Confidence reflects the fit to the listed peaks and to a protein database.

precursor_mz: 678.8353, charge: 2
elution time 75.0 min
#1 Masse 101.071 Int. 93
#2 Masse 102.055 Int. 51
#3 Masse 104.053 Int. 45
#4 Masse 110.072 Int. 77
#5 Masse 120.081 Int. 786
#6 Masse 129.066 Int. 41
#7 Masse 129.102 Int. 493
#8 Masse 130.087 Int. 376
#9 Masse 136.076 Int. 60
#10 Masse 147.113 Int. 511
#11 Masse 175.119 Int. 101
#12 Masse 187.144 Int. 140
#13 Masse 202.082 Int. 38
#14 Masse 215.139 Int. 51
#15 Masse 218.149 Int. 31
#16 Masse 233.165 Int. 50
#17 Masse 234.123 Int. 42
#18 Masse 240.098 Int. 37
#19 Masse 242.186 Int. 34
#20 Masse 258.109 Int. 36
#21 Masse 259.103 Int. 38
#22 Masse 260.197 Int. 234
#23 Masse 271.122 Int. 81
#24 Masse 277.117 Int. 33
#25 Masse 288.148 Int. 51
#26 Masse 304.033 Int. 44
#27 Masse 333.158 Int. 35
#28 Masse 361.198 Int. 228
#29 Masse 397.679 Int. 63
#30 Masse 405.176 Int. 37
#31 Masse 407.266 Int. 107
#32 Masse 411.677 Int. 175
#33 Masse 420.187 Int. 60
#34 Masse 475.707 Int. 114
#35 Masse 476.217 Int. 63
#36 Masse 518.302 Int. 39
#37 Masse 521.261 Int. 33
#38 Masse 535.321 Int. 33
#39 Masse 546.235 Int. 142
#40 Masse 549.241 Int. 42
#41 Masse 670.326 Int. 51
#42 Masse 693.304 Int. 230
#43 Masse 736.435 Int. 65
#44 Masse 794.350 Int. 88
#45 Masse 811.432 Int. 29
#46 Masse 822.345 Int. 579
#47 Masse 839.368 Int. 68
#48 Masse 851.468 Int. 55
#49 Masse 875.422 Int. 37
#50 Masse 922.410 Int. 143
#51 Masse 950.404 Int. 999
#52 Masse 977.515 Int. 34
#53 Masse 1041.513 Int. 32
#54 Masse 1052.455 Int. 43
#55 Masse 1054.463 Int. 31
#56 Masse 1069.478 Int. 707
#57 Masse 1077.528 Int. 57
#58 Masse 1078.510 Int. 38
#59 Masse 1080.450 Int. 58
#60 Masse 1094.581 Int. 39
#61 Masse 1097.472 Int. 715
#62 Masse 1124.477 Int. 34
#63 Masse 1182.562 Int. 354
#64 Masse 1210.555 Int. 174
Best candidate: MREEFEQFIK
Certainty: 0.99
Also possible: none
Mods: none
Elemental formula: C61H93N15O18S
Mass error: +1.2 ppm
Matched intensity: 82%
Cleavages seen: 7 of 9
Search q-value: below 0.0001
Protein match: Aconitate hydratase B (acnB, A0AAI8QH17)
Neutral mass: 1355.656 Da
Peak identities: 101.071: imm(Q); 102.055: imm(E); 104.053: imm(M); 120.081: imm(F); 129.102: y1-H2O; 130.087: y1-NH3; 147.113: y1; 240.098: internal EQ-H2O; 242.186: y2-H2O; 258.109: internal EQ; 260.197: y2; 271.122: b2-NH3; 277.117: internal EF; 288.148: b2; 405.176: internal FEQ; 407.266: y3; 411.677: b6 2+; 475.707: b7 2+; 518.302: y4-NH3; 535.321: y4; 546.235: b4; 549.241: b8 2+; 670.326: parent-NH3 2+; 693.304: b5; 794.350: a6; 811.432: y6; 822.345: b6; 922.410: a7; 950.404: b7; 1069.478: a8; 1080.450: b8-NH3; 1097.472: b8; 1182.562: a9; 1210.555: b9

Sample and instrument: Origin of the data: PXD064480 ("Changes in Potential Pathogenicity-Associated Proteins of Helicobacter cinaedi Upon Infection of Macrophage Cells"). Species sampled: Helicobacter cinaedi CCUG 18818 = ATCC BAA-847. Enzymatic digestion was performed using trypsin. Instrument used: Q Exactive HF.